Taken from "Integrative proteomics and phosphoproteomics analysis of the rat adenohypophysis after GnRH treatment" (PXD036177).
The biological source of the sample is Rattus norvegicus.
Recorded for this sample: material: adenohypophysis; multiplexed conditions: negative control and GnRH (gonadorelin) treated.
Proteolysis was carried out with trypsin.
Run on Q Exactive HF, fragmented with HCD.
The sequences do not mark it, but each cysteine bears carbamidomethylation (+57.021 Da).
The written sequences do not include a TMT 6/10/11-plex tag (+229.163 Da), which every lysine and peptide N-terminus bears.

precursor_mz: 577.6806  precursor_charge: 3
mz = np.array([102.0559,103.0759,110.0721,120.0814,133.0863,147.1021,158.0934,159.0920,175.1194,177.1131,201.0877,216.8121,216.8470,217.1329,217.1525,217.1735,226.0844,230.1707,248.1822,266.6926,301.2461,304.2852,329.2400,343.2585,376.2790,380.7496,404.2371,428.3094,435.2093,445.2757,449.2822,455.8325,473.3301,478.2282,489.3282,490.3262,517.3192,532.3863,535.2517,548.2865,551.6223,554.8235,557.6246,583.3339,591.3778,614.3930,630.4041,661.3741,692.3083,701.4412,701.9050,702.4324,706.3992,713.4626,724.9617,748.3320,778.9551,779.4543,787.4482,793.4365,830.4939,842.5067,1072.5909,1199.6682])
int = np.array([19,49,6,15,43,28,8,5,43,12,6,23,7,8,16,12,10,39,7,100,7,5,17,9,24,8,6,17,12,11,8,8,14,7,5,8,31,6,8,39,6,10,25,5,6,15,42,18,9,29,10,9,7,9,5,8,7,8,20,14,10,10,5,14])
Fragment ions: y1 +R 175.12 | y2 +K 532.39 | y2²⁺ 266.69 | y4²⁺ +LD 380.75 | y5²⁺ +E 445.28 | y9²⁺ 701.91 | b1 +V 329.24 | b2 +V 428.31 | b3 +W 614.39 | b4 +V 713.46 | b5 +E 842.51 | b8 +ELD 1199.67 | b9²⁺ +K 778.96 | y1-NH3 158.09 | a1 301.25 | E immonium 102.06 | W immonium 159.09 | tag ion 230.17 | b9²⁺ isotope 779.45
Best match: VVWVEELDKR (confidence 0.50); VVWVEEIDKR (confidence 0.50)
The I/L forms fit the peaks equally well.
Precursor neutral mass: 1730.020 Da
Probably mixed in: SSLLAENQILMER/3 at m/z 578.32, with b2 404.24 | y3 435.21 | b3 517.32 | b4 630.40 | y5 661.37 | b5 701.44 | b6 830.49 | b8 1072.59